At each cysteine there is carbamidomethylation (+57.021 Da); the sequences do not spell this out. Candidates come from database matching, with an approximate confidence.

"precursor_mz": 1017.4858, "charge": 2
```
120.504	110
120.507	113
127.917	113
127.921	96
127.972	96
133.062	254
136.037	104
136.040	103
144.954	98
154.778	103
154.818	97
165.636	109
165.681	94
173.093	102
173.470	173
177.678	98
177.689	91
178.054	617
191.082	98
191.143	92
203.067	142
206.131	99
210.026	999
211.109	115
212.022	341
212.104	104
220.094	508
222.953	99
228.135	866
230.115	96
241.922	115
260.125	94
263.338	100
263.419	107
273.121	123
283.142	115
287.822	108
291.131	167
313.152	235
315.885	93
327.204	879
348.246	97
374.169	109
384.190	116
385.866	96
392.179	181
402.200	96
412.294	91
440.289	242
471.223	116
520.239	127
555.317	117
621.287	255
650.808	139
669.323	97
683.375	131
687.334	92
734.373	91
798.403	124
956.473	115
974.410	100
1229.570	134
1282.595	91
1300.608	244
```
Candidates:
#1 VQVIDQDSATGDALTGATASN, near certain, 99%
Modified residues: none
Formula: C82H136N24O36
Calculated mass: 2032.9549 Da
Intensity explained: 49%
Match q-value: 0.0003
Species: Kuenenia stuttgartiensis
Specificity: one end was not made by the enzyme
Order not fixed by the main ion series: V1-Q2, S8-A9, T10-D12, G16-A17
Peak assignments: 133.062 is y1 | 173.093 is internal AT | 203.067 is y2-NH3 | 211.109 is b2-NH3 | 212.104 is internal ATG-H2O | 220.094 is y2 | 228.135 is b2 | 230.115 is internal ATG | 260.125 is internal SAT | 273.121 is y3-H2O | 291.131 is y3 | 327.204 is b3 | 374.169 is y4-H2O | 392.179 is y4 | 412.294 is a4 | 440.289 is b4 | 520.239 is y6 | 555.317 is b5 | 621.287 is y7 | 683.375 is b6 | 734.373 is y8 | 798.403 is b7 | 956.473 is b9 | 1229.570 is b12 | 1282.595 is b13-H2O | 1300.608 is b13

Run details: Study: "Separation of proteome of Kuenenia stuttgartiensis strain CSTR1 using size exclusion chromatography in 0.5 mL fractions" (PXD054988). Sampled organism(s): Candidatus Kuenenia stuttgartensis. Experimental condition: run type: fraction series; strain: CSTR1; material: cell extract; extract: size exclusion fraction F3 (0.5 mL); fraction: F3. Digestion was done with trypsin. These are HCD spectra acquired on Orbitrap Fusion.